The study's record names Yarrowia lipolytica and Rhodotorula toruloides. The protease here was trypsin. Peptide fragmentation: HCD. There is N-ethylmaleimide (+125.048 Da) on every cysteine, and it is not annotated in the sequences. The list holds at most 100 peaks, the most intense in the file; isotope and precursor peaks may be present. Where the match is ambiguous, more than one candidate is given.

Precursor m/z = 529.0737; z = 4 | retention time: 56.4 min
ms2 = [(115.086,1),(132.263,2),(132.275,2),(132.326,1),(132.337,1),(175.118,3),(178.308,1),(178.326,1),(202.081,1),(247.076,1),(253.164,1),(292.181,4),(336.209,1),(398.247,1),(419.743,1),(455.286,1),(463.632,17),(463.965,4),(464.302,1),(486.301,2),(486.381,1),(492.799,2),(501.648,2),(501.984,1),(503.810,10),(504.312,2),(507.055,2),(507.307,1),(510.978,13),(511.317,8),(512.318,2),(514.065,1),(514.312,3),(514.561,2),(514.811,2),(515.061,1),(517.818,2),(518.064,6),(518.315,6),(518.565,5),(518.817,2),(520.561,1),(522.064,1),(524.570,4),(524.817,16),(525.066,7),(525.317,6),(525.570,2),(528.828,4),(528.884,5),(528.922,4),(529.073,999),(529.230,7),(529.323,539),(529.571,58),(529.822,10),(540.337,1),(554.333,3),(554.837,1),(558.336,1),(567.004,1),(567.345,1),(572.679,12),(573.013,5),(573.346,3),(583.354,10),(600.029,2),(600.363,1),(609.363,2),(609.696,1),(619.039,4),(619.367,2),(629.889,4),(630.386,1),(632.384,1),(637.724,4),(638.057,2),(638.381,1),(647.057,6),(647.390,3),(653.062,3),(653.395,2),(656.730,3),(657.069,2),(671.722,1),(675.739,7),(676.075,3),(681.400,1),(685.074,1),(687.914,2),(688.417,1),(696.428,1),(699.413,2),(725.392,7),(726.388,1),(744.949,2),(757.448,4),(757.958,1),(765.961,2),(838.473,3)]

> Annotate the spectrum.
y1 = 175.12 | y5++ = 292.18 | y9+++ = 336.21 | b4 = 398.25 | b8++ = 419.74 | y8++ = 455.29 | y12+++ = 463.63 | y12+++ M+1 = 463.97 | y12+++ M+2 = 464.30 | y4 = 486.30 | y9++ = 503.81 | y9++ M+1 = 504.31 | b14+++ = 510.98 | y18++++ = 511.32 | int ELLR = 512.32 | parent-H2O++++ = 524.57 | parent-NH3++++ = 524.82 | parent-NH3++++ M+1 = 525.07 | parent-NH3++++ M+2 = 525.32 | parent-NH3++++ M+3 = 525.57 | parent++++ = 529.07 | parent++++ M+1 = 529.32 | parent++++ M+2 = 529.57 | parent++++ M+3 = 529.82 | b10++ = 554.33 | b10++ M+1 = 554.84 | y15+++ = 572.68 | y15+++ M+1 = 573.01 | y15+++ M+2 = 573.35 | y5 = 583.35 | b17+++ = 609.36 | b17+++ M+1 = 609.70 | y11-NH3++ = 629.89 | y11-NH3++ M+1 = 630.39 | b12++ = 638.38 | b18+++ = 647.06 | b18+++ M+1 = 647.39 | b13++ = 687.91 | b13++ M+1 = 688.42 | b7 = 725.39 | b14-NH3++ = 757.45 | b14++ = 765.96 | b8 = 838.47

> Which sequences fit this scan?
  AGLRPTELLRPAVRPPTIR - very strong